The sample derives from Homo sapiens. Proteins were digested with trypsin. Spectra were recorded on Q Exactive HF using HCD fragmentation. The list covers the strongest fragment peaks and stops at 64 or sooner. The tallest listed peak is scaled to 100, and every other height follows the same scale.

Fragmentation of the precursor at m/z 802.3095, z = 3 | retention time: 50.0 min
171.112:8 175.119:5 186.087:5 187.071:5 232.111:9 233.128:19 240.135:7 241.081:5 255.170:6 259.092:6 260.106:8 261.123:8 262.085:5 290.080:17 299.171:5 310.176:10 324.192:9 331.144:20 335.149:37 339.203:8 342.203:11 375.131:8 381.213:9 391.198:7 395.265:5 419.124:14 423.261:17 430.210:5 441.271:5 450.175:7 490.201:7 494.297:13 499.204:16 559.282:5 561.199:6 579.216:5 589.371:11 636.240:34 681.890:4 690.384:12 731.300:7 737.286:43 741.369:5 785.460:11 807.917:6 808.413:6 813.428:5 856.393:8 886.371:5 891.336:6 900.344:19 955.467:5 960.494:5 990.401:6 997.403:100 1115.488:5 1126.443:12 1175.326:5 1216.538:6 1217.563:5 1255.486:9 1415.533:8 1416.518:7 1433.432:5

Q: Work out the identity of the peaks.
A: {"y1 +R": 175.119, "y2 +C(+57.02)": 335.149, "y3 +D": 450.175, "y4 +E": 579.216, "y5 +G": 636.240, "y6 +T": 737.286, "y7 +Y": 900.344, "y8 +P": 997.403, "y8 2+": 499.204, "y9 +E": 1126.443, "y10 +E": 1255.486, "b2 +GL": 171.112, "b3 +C(+57.02)": 331.144, "b4 +V": 430.210, "b7 +DGE": 731.300, "b8 +C(+57.02)": 891.336, "b9 +V": 990.401, "y8-H2O 2+": 490.201, "internal GE": 187.071, "internal C(+57.02)V-CO": 232.111, "internal PY-CO": 233.128, "internal EE-H2O": 241.081, "internal EE": 259.092, "internal C(+57.02)V": 260.106, "internal PY": 261.123, "internal EC(+57.02)-CO": 262.085, "internal EC(+57.02)": 290.080, "internal C(+57.02)VD": 375.131, "internal C(+57.02)EE": 419.124}

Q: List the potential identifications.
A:
  GLC(+57.02)VDGEC(+57.02)VC(+57.02)EEPYTGEDC(+57.02)R: very high

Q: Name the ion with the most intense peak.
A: The ion y8 gives the peak at m/z 997.403; it corresponds to the last 8 residues (PYTGEDCR), charge 1+.

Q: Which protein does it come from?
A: Tenascin-R (TNR, Q92752), residues 243 to 262.